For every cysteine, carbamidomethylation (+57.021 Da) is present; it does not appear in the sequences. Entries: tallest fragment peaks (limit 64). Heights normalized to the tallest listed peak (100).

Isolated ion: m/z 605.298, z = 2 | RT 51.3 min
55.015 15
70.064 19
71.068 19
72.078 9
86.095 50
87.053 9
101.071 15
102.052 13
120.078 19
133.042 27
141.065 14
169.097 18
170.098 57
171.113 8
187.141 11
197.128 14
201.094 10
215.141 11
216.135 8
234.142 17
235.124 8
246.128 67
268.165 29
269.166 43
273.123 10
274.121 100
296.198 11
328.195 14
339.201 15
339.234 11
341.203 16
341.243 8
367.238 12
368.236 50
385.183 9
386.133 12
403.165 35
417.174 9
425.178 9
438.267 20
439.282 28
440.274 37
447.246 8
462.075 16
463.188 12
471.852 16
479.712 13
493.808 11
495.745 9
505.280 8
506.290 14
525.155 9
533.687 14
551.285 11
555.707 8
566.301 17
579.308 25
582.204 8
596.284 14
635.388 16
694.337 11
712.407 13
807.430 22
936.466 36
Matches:
* CIELDPTFSK, probability 0.99
Chemical formula: C53H84N12O18S
Calculated mass: 1208.5747 Da
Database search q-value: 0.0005
Protein match: Heat shock protein STI (L484_019004, W9R4M6)
Residues: 445-454
Neutral mass: 1208.581 Da
Fragment annotation:
* 70.064 = imm P
* 86.095 = imm L/I
* 120.078 = imm F
* 133.042 = a1
* 216.135 = y2-18
* 234.142 = y2
* 246.128 = a2
* 274.121 = b2
* 403.165 = b3
* 579.308 = y5
* 596.284 = prec-18(2+)
* 694.337 = y6
* 807.430 = y7
* 936.466 = y8

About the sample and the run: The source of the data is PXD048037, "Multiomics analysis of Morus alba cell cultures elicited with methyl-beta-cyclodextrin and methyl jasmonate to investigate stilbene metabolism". Source species: Morus alba. Sample conditions: material: suspension culture cells; extract: total protein, phenol extraction, tryptic digest; treatment: control (unelicited); time: 72 h. The proteins had been digested by trypsin. Run on 6550 iFunnel Q-TOF LC/MS, fragmented with CID.